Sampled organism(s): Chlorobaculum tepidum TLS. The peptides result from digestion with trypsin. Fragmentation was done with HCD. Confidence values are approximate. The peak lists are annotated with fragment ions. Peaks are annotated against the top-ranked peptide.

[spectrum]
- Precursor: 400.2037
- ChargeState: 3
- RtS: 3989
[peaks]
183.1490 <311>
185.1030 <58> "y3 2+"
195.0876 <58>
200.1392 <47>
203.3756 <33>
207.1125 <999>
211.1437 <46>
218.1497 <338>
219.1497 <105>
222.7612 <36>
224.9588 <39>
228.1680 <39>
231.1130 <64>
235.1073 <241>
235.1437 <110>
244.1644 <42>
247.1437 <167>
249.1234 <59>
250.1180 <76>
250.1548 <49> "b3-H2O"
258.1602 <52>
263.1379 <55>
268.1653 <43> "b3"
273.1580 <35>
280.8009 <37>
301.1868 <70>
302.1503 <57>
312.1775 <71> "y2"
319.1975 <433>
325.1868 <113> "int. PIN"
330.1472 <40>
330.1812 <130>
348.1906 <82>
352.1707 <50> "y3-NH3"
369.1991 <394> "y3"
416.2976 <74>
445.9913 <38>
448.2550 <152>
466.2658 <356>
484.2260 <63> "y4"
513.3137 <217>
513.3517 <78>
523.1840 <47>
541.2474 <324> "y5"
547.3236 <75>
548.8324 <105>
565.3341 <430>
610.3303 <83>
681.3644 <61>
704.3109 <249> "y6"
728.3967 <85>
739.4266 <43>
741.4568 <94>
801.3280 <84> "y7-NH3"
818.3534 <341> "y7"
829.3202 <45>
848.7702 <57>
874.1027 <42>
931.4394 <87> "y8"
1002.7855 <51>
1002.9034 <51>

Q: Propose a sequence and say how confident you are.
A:
1. LGPINYGDGHR - very strong, 99%
Likely co-fragmented peptide: AYVFTAK/2 at m/z 400.22, with y2 218.1497, b2 235.1073, y3 319.1975, y4 466.2658, y5 565.3341, y6 728.3967